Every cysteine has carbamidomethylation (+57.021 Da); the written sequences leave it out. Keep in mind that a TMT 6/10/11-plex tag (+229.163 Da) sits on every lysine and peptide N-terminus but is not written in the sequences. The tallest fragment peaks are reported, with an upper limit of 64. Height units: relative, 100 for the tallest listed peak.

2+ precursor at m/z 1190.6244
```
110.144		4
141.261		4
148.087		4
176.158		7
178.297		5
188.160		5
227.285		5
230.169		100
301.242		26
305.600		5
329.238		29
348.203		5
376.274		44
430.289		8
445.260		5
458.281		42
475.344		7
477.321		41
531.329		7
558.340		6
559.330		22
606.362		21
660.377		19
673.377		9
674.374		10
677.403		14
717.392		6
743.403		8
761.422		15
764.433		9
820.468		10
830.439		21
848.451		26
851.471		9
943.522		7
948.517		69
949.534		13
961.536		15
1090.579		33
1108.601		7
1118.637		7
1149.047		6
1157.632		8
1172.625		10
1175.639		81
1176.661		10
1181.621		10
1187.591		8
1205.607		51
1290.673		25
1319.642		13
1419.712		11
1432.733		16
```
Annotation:
230.169,intact tag
1175.639,y10
948.517,y7
1205.607,b9
376.274,y1
458.281,b2
477.321,y2
1090.579,b8
329.238,b1
848.451,b6
301.242,a1
1290.673,y11
559.330,b3
606.362,y3
830.439,b6-H2O
660.377,b4
1432.733,b12
961.536,b7
761.422,b5
677.403,y4
1319.642,b11
1419.712,y12
1181.621,precursor-H2O 2+
764.433,y5
851.471,y6
430.289,a2
1157.632,y10-H2O
1187.591,b9-H2O
943.522,b7-H2O
531.329,a3
Potential peptides:
1. VETTTSLEN[Deamidated]GGLPSSAETK (confidence 99%)
Calculated mass: 2379.2423 Da | Taxon: Mus musculus | Neutral mass: 2379.234 Da | Order taken from the database: none

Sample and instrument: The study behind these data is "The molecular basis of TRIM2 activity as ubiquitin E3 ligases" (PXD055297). Organisms in this study: Homo sapiens and Mus musculus. Experimental condition: method: TMT isobaric labelling, high pH reversed-phase fractionation, nanoLC-MS/MS DDA; fraction: fraction 7. Proteolysis was carried out with trypsin. The technique used to fragment the peptides was HCD.